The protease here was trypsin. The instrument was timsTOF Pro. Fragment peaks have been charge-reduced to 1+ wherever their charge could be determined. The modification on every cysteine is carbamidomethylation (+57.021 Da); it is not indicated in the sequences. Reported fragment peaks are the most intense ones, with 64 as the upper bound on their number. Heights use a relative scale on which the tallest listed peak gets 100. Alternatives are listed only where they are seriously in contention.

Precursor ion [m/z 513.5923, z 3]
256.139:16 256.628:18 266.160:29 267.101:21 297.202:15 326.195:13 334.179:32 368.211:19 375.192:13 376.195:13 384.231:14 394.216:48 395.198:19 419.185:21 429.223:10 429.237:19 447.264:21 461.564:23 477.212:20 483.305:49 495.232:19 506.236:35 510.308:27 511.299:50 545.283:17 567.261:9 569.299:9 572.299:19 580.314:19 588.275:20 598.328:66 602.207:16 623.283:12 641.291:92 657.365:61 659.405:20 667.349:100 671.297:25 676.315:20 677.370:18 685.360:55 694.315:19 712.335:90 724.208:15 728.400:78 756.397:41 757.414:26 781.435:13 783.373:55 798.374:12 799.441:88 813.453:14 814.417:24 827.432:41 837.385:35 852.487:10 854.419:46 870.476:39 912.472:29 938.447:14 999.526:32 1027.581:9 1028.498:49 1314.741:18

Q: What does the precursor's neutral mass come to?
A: Subtract 1.00728 from the m/z and multiply the result by 3: 1537.755 Da.

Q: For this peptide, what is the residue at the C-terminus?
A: It is arginine (R).

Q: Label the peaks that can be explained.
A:
| m/z | ion |
|---|---|
| 375.19 | y3+ +EAR |
| 256.63 | y4++ +H |
| 641.29 | y5+ +E |
| 712.34 | y6+ +A |
| 783.37 | y7+ +A |
| 854.42 | y8+ +A |
| 511.30 | b5+ |
| 598.33 | b6+ +S |
| 685.36 | b7+ +S |
| 756.40 | b8+ +A |
| 827.43 | b9+ +A |
| 495.23 | y4-NH3+ |
| 623.28 | y5-H2O+ |
| 694.32 | y6-H2O+ |
| 837.39 | y8-NH3+ |
| 394.22 | b4-H2O+ |
| 395.20 | b4-NH3+ |
| 580.31 | b6-H2O+ |
| 667.35 | b7-H2O+ |
| 334.18 | b7-H2O++ |
| 297.20 | a3+ |
| 483.31 | a5+ |
| 657.37 | a7+ |
| 728.40 | a8+ |
| 799.44 | a9+ |

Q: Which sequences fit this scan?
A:
1) RPASVSSAAAEHEAR - 0.99

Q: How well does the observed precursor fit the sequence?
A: The m/z should be 513.5938 in theory, so the error is -3.0 ppm.

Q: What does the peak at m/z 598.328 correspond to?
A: m/z 598.328 is assigned as b6+, that is, the first 6 residues (RPASVS), charge 1+.

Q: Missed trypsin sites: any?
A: Count: 0.

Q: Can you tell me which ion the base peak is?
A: m/z: 667.349 | Ion: b7-H2O+ | Description: the first 7 residues (RPASVSS), charge 1+ after loss of water